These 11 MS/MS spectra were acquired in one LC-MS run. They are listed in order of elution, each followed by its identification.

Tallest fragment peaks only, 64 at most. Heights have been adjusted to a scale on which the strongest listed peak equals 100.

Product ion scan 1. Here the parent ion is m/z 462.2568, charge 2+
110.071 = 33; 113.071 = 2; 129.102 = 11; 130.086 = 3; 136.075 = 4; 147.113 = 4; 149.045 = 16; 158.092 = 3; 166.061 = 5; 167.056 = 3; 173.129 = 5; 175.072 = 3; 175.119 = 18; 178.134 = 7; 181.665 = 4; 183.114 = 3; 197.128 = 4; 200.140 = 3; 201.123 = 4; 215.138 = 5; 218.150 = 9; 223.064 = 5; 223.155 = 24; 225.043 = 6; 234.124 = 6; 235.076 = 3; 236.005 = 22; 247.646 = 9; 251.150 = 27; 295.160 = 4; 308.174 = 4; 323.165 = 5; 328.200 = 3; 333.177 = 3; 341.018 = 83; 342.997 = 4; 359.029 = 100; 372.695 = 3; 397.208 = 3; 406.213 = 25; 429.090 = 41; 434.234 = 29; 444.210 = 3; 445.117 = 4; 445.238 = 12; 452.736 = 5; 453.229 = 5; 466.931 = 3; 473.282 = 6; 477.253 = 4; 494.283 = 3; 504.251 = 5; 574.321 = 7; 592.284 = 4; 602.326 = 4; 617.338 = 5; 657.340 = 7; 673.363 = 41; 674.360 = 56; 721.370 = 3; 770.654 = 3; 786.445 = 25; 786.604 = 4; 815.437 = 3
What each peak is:
m/z 110.07: imm H
m/z 158.09: y1-NH3+
m/z 175.12: y1+
m/z 223.16: a2+
m/z 251.15: b2+
m/z 328.20: y3-NH3+
m/z 473.28: y4+
m/z 602.33: y5+
m/z 673.36: y6+
m/z 786.45: y7+
Plausible peptides:
#1 HLAEQGLR 99%
Mods: none
Mass error: +0.6 ppm
Bonds covered: 5 of 7
Protein match: Probable cation-transporting ATPase I (ctpI, P9WPS5)
Organism: Mycobacterium tuberculosis
Residues the ladder does not order: Q5-L7

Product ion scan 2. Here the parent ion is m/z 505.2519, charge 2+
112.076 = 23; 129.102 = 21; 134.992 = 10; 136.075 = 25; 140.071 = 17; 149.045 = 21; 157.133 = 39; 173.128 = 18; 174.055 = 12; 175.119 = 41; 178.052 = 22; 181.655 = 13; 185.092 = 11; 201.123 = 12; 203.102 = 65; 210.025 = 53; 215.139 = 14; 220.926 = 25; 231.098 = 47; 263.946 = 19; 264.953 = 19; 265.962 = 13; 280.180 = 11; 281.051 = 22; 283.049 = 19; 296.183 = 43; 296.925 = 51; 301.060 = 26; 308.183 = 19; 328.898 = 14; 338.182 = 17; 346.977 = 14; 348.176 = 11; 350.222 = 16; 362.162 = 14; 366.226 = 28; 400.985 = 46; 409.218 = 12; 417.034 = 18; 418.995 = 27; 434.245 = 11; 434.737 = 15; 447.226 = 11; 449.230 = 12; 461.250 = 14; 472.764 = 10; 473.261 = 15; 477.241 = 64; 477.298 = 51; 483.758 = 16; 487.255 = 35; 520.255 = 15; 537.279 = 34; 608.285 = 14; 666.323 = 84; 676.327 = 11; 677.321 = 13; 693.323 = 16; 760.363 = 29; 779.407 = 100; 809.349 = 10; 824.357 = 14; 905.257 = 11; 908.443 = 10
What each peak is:
m/z 136.08: imm Y
m/z 175.12: y1+
m/z 203.10: a2+
m/z 231.10: b2+
m/z 338.18: y2+
m/z 409.22: y3+
m/z 520.26: y4-NH3+
m/z 537.28: y4+
m/z 666.32: y5+
m/z 779.41: y6+
m/z 908.44: y7+
Plausible peptides:
#1 TEIEQAYR 99%
Mods: none
Mass error: +1.6 ppm
Bonds covered: 7 of 7
Protein match: Phytoene synthase (crtB, P9WHP3)
Organism: Mycobacterium tuberculosis
Residues the ladder does not order: none

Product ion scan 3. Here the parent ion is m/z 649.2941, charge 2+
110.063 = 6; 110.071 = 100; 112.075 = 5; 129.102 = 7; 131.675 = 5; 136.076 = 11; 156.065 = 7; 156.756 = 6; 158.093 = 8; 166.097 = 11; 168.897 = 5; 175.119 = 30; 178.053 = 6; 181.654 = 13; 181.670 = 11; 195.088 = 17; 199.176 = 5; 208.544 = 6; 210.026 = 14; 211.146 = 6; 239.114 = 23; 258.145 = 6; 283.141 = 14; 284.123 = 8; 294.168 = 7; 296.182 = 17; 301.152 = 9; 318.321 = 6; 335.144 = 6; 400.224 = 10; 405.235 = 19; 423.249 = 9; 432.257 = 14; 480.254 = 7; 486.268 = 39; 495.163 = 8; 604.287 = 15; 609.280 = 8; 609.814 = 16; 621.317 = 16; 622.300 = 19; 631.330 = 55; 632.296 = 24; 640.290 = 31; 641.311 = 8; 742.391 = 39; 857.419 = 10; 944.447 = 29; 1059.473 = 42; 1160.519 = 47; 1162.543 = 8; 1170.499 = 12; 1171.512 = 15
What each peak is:
m/z 110.07: imm H
m/z 136.08: imm Y
m/z 158.09: y1-NH3+
m/z 175.12: y1+
m/z 239.11: b2+
m/z 480.25: y4+
m/z 640.29: p-H2O++
m/z 742.39: y6+
m/z 857.42: y7+
m/z 944.45: y8+
m/z 1059.47: y9+
m/z 1160.52: y10+
Plausible peptides:
#1 HTDSDYVAAYR 99%
Mods: none
Mass error: +0.1 ppm
Bonds covered: 7 of 10
Protein match: ESX-3 secretion system protein EccE3 (eccE3, P9WJE5)
Organism: Mycobacterium tuberculosis
Residues the ladder does not order: Y6-V7, A8-Y10

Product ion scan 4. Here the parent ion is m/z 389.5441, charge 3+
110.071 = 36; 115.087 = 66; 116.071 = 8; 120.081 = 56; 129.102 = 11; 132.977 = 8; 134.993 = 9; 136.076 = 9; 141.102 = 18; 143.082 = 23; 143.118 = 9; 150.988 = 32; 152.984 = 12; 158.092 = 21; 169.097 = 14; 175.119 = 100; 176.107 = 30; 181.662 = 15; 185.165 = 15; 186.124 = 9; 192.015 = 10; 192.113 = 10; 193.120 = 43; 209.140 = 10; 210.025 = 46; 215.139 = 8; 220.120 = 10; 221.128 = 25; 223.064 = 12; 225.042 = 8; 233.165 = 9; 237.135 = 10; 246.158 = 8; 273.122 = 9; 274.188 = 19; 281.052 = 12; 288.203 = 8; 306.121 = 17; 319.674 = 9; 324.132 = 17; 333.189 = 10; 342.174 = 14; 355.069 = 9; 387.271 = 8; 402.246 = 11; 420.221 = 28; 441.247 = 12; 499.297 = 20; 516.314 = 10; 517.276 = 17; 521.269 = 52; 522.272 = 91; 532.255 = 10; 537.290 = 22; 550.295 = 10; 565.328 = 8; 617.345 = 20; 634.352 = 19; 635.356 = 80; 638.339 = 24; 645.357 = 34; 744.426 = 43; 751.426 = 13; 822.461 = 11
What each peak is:
m/z 110.07: imm H
m/z 129.10: a2+
m/z 158.09: y1-NH3+
m/z 175.12: y1+
m/z 288.20: y2+
m/z 306.12: internal-GEH-H2O
m/z 324.13: internal-GEH
m/z 387.27: y3+
m/z 441.25: y7++
m/z 516.31: y4+
m/z 522.27: b5+
m/z 645.36: y5+
m/z 744.43: y6+
Plausible peptides:
#1 VGEHVEEVLR 99%
Mods: none
Mass error: +1.1 ppm
Bonds covered: 7 of 9
Protein match: Hypothetical arginine and alanine rich protein (Rv2802c, P71649)
Organism: Mycobacterium tuberculosis
Residues the ladder does not order: V1-E3
Probable second peptide in the scan: AALTSTGR [z=2] - b2+ 143.08, y3+ 333.19, y4+ 420.22, y5+ 521.27, y6+ 634.35

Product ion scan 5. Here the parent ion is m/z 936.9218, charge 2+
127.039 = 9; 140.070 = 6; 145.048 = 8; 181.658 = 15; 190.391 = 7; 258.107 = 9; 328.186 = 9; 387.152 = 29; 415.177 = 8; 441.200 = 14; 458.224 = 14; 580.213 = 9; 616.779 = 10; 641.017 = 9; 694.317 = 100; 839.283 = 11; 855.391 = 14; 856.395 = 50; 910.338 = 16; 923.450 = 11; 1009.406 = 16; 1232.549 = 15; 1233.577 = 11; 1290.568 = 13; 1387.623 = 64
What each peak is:
m/z 258.11: b3+
m/z 387.15: b4+
m/z 580.21: y5+
m/z 694.32: y14++
m/z 839.28: y8+
m/z 910.34: y9+
m/z 1009.41: y10+
m/z 1290.57: y13+
m/z 1387.62: y14+
Plausible peptides:
#1 AGEEVPPLAVAGSDDGHDH 90%
Mods: none
Mass error: +0.2 ppm
Bonds covered: 8 of 18
Protein match: Uncharacterized protein Rv0968 (Rv0968, P9WKL9)
Organism: Mycobacterium tuberculosis
Residues the ladder does not order: A1-E3, P7-A9, G12-D14, D15-H19

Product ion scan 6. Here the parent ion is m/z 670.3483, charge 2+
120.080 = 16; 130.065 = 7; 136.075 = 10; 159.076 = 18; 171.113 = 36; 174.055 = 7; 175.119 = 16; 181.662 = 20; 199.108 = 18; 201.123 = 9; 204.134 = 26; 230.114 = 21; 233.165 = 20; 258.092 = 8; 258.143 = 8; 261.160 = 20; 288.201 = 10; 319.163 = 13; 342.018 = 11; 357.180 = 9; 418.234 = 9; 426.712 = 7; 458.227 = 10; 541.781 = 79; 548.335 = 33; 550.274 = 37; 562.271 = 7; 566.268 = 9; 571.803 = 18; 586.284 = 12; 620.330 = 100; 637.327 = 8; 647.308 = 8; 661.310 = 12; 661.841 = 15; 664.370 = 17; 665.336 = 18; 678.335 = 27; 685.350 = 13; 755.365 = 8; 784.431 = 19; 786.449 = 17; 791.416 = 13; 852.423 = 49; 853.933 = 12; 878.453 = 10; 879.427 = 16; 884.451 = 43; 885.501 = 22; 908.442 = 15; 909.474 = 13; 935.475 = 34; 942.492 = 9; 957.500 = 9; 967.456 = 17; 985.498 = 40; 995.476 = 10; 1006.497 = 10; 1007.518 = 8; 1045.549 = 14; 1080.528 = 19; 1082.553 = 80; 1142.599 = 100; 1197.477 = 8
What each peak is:
m/z 120.08: imm F
m/z 136.08: imm Y
m/z 159.08: b2+
m/z 204.13: y2+
m/z 258.14: b3+
m/z 319.16: y3+
m/z 418.23: y4+
m/z 541.78: y10++
m/z 661.84: p-NH3++
m/z 664.37: y6+
m/z 884.45: y8+
m/z 985.50: y9+
m/z 1082.55: y10+
Plausible peptides:
#1 TGVPTGYFVVDGK 99%
Mods: none
Mass error: +0.1 ppm
Bonds covered: 8 of 12
Protein match: Probable CoA-transferase Rv1866 (Rv1866, P95149)
Organism: Mycobacterium tuberculosis
Residues the ladder does not order: T1-G2, G6-Y7, F8-V9, G12-K13

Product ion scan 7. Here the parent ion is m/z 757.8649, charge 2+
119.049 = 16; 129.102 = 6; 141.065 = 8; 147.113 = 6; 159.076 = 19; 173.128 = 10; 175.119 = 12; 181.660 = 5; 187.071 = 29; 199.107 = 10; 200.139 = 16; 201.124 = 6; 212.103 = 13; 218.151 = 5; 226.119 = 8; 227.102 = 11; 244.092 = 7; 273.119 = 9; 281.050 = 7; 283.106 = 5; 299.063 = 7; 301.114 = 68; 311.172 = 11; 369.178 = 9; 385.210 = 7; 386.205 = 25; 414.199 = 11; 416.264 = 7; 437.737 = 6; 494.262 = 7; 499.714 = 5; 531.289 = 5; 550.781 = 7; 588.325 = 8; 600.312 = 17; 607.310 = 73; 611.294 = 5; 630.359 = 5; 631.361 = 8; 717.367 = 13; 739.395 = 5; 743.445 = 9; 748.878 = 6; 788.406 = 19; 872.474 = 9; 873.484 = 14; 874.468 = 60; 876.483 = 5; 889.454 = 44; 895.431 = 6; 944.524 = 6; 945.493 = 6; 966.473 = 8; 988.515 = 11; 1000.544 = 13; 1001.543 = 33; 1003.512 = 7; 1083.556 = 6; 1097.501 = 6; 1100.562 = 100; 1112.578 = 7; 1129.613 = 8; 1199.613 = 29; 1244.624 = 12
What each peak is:
m/z 159.08: a2+
m/z 175.12: y1+
m/z 187.07: b2+
m/z 311.17: internal-PNV
m/z 386.21: internal-NVTA
m/z 588.33: y4+
m/z 600.31: y10++
m/z 717.37: y5+
m/z 788.41: y6+
m/z 889.45: y7+
m/z 988.52: y8+
m/z 1199.61: y10+
Plausible peptides:
#1 DAEPNVTAEWLNR 99%
Mods: none
Mass error: -0.6 ppm
Bonds covered: 8 of 12
Protein match: Uncharacterized NTE family protein Rv1063c (Rv1063c, P9WIY9)
Organism: Mycobacterium tuberculosis
Residues the ladder does not order: D1-A2, P4-N5, W10-N12

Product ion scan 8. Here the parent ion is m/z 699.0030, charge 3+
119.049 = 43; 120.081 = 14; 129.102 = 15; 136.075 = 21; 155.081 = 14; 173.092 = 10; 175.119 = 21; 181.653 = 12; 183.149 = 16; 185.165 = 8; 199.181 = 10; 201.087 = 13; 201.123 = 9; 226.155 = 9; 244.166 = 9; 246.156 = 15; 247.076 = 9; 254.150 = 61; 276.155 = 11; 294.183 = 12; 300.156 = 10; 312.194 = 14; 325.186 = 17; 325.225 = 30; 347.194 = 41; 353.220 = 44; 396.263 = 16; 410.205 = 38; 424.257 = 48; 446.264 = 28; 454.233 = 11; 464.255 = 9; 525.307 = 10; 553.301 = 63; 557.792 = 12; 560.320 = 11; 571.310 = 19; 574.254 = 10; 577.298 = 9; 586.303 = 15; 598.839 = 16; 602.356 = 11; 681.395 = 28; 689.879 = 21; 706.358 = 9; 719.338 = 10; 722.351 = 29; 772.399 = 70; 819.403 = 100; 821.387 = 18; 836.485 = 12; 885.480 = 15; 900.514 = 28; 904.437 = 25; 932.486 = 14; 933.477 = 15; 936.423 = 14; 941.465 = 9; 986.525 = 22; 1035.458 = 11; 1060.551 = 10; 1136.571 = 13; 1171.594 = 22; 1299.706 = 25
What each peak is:
m/z 136.08: imm Y
m/z 173.09: a2+
m/z 175.12: y1+
m/z 201.09: b2+
m/z 246.16: y2+
m/z 410.21: y7++
m/z 571.31: y10-H2O++
m/z 574.25: internal-PPTYD
m/z 722.35: y6+
m/z 819.40: y7+
m/z 932.49: y8+
m/z 1035.46: b10+
m/z 1060.55: y9+
Plausible peptides:
#1 AEAELYDSGVQLPPTYDAR 90%
Mods: none
Mass error: -1.6 ppm
Bonds covered: 7 of 18
Protein match: Putative non-heme bromoperoxidase BpoC (bpoC, P9WNH1)
Organism: Mycobacterium tuberculosis
Residues the ladder does not order: A1-E2, A3-V10, P14-D17

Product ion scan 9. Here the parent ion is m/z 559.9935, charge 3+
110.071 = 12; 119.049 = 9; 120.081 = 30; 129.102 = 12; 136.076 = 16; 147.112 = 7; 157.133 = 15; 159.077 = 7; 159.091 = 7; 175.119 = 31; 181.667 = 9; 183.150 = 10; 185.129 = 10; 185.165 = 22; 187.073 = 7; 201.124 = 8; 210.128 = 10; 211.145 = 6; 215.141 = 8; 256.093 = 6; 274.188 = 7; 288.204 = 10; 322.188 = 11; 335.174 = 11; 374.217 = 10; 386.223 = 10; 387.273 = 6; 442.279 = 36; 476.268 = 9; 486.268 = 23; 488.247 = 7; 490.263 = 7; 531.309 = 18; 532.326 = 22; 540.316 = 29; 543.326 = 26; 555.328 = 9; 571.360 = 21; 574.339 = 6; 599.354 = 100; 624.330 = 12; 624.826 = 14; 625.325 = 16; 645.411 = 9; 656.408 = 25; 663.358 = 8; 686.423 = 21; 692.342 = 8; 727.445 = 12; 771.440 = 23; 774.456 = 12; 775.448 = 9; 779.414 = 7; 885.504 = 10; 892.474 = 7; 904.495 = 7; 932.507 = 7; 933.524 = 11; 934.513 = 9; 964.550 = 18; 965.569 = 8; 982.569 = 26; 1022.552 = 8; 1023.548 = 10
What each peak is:
m/z 157.13: internal-AL-CO
m/z 159.08: internal-GT
m/z 175.12: y1+
m/z 183.15: internal-LP-CO
m/z 185.13: internal-AL
m/z 211.15: internal-LP
m/z 215.14: internal-TL
m/z 442.28: y4+
m/z 476.27: b9++
m/z 486.27: b4+
m/z 531.31: y11-H2O++
m/z 540.32: y11++
m/z 543.33: y5+
m/z 571.36: a5+
m/z 599.35: b5+
m/z 656.41: y6+
m/z 727.45: y7+
m/z 775.45: b7-H2O+
m/z 885.50: y9+
m/z 933.52: b9-H2O+
m/z 934.51: b9-NH3+
m/z 964.55: y10-H2O+
m/z 982.57: y10+
m/z 1022.55: b10+
m/z 1023.55: b10+ 13C
Plausible peptides:
#1 RLDTLPPGTALTPLGR 99%
Mods: none
Mass error: +0.8 ppm
Bonds covered: 9 of 15
Protein match: Probable phosphoglycerate mutase (Phosphoglyceromutase) (Phosphoglycerate phosphomutase) (Rv3837c, P96241)
Organism: Mycobacterium tuberculosis
Residues the ladder does not order: R1-T4, G8-T9, P13-G15

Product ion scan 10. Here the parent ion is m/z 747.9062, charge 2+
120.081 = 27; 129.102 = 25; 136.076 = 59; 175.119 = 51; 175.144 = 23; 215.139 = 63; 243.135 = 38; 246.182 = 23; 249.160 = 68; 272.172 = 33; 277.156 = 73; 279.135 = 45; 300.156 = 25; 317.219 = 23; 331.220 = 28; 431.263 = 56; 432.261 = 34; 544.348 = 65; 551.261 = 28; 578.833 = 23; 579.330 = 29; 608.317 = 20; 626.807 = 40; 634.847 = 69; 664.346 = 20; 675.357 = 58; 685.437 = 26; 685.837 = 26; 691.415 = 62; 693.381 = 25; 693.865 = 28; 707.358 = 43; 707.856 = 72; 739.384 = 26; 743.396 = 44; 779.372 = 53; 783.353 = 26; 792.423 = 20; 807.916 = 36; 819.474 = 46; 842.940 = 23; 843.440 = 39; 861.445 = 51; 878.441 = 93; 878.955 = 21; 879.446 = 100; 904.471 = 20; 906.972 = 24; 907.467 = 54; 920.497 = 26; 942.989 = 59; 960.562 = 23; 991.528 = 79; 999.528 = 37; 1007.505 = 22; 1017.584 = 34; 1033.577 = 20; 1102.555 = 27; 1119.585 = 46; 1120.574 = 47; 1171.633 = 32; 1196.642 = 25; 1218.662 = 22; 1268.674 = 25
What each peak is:
m/z 120.08: imm F
m/z 136.08: imm Y
m/z 175.12: y1+
m/z 249.16: a2+
m/z 277.16: b2+
m/z 608.32: y5+
m/z 739.38: p-NH3++
m/z 792.42: y7+
m/z 920.50: y8+
m/z 991.53: y9+
m/z 1102.56: y10-NH3+
m/z 1119.59: y10+
m/z 1218.66: y11+
Plausible peptides:
#1 LYVQAQALASQFR 99%
Mods: none
Mass error: -0.8 ppm
Bonds covered: 7 of 12
Protein match: Bifunctional protein Rv2228c (Rv2228c, P9WLH5)
Organism: Mycobacterium tuberculosis
Residues the ladder does not order: L1-Y2, A7-L8, A9-F12

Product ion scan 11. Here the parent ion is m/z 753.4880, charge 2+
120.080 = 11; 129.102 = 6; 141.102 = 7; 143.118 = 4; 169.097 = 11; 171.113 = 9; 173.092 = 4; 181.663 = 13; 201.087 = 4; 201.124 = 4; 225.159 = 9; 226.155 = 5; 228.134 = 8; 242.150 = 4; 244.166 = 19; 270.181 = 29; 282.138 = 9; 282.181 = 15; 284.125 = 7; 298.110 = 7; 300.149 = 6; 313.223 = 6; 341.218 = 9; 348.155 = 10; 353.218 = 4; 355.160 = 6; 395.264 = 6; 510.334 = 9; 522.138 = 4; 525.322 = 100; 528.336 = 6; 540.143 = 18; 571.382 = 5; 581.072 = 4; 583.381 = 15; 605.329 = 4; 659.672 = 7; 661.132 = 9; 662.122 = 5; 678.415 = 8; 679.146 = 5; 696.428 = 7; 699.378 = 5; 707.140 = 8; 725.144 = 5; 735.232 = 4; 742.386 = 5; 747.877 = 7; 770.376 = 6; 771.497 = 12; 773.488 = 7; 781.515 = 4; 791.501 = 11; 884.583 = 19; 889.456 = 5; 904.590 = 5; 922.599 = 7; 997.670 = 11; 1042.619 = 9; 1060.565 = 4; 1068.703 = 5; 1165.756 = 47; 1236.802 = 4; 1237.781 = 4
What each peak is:
m/z 129.10: y1-H2O+
m/z 143.12: a2+
m/z 171.11: b2+
m/z 226.16: y2-H2O+
m/z 228.13: internal-GVA
m/z 244.17: y2+
m/z 270.18: b3+
m/z 282.18: internal-PAI
m/z 313.22: a4+
m/z 341.22: b4+
m/z 353.22: internal-APAI
m/z 395.26: internal-PAII
m/z 571.38: y5+
m/z 583.38: y11++
m/z 771.50: y7+
m/z 884.58: y8+
m/z 997.67: y9+
m/z 1068.70: y10+
m/z 1165.76: y11+
m/z 1236.80: y12+
Plausible peptides:
#1 IGVAPAIISLTLLPK 99%
Mods: none
Mass error: +1.5 ppm
Bonds covered: 9 of 14
Protein match: Probable enoyl-CoA hydratase EchA7 (Enoyl hydrase) (Unsaturated acyl-CoA hydratase) (Crotonase) (echA7, P71540)
Organism: Mycobacterium tuberculosis
Residues the ladder does not order: I1-G2, S9-L10, T11-L13, P14-K15

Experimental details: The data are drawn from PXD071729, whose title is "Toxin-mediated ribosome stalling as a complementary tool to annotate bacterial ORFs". Sample from Mycobacterium tuberculosis H37Rv. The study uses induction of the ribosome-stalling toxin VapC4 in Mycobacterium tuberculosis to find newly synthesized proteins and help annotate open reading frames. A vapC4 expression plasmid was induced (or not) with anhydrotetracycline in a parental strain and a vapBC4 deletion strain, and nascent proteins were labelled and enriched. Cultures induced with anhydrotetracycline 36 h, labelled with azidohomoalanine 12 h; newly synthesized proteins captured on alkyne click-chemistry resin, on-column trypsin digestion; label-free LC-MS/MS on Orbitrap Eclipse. Proteins were digested with trypsin. MS instrument: Orbitrap Eclipse.